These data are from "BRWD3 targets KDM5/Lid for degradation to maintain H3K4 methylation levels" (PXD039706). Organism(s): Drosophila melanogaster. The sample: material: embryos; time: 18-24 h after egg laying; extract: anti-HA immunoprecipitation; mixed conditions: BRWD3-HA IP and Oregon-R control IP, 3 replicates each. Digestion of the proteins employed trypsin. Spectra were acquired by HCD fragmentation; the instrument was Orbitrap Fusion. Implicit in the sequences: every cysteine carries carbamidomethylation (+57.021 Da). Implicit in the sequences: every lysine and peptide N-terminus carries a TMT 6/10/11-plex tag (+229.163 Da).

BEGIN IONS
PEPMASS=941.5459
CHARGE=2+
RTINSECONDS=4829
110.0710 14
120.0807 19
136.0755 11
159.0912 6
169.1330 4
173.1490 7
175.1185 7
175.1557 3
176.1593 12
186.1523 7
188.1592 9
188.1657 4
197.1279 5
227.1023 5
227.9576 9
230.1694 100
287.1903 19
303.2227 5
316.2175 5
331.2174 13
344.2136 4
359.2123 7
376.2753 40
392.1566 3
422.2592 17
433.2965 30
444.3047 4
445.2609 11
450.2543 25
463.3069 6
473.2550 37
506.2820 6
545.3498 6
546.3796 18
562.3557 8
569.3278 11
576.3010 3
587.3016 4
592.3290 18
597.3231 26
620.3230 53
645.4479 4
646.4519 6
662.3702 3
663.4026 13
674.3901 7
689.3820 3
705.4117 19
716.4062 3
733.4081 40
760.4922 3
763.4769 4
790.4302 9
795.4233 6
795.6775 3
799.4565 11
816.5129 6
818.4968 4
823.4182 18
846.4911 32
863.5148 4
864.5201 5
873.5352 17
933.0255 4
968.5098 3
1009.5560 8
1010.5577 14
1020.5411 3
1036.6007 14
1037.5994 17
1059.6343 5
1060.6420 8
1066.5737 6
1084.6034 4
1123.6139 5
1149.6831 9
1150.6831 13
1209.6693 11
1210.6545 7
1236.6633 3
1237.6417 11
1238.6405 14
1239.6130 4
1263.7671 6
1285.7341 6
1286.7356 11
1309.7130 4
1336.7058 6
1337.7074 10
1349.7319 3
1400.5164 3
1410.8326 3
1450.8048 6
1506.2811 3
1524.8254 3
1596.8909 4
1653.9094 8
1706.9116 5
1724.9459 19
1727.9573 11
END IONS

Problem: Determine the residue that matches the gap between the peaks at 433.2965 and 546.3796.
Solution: For a gap of 113.0831, the match is leucine or isoleucine (L/I), with residue mass 113.0841.

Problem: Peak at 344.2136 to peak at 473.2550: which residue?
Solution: The gap comes to 129.0414. The residue that fits is glutamate (E), residue mass 129.0426.

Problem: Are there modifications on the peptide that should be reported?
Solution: The answer is no.

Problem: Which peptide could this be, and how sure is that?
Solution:
1) GGEFILYGGNVLGK, 99%

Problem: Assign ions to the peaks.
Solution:
120.0807 → imm. F
136.0755 → imm. Y
230.1694 → whole tag
287.1903 → b1
316.2175 → a2
344.2136 → b2
376.2753 → y1
392.1566 → YGGN internal
433.2965 → y2
445.2609 → a3
473.2550 → b3
546.3796 → y3
592.3290 → a4
620.3230 → b4
645.4479 → y4
705.4117 → a5
733.4081 → b5
816.5129 → y6
818.4968 → a6
846.4911 → b6
873.5352 → y7
933.0255 → p-NH3(2+)
1009.5560 → b7
1036.6007 → y8
1037.5994 → y8 M+1
1066.5737 → b8
1149.6831 → y9
1150.6831 → y9 M+1
1237.6417 → b10
1238.6405 → b10 M+1
1336.7058 → b11

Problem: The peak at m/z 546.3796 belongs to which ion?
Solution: That peak, m/z 546.3796, is y3: the last 3 residues (LGK), charge 1+.

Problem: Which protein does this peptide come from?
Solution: LD43819p (Dmel\CG1416, Q9V9Q4), residues 260 to 273.

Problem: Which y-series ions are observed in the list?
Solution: y1, y2, y3, y4, y6, y7, y8 and y9.

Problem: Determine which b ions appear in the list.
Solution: b1, b2, b3, b4, b5, b6, b7, b8, b10 and b11.